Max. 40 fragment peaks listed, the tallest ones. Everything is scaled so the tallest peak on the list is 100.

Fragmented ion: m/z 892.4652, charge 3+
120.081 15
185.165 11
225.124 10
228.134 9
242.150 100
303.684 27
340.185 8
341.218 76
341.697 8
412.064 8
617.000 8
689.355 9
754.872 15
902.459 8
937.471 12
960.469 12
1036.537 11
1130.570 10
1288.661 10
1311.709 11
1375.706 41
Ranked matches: {"IQVISQSSTELNPIEVAIDEM(+15.99)SKK": 0.90}
PTMs: oxidation on M21
Formula: C114H195N29O42S
Precursor mass error: +0.1 ppm
Explained intensity: 69%
Source protein: Dedicator of cytokinesis protein 10 (DOCK10, Q96BY6)
Position in protein: 2016-2039
Residues whose order the peaks leave open: I1-Q2, I4-S7, S8-N12, P13-E15, A17-K24
What each peak is: 937.471 (y8); 1036.537 (y9); 1375.706 (y12); 960.469 (y17++); 242.150 (b2); 341.218 (b3); 1311.709 (y12-CH4SO); 225.124 (b2-NH3); 228.134 (QV internal); 340.185 (PIE internal)

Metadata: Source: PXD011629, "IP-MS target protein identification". For digestion, trypsin was used. Acquired with HCD fragmentation.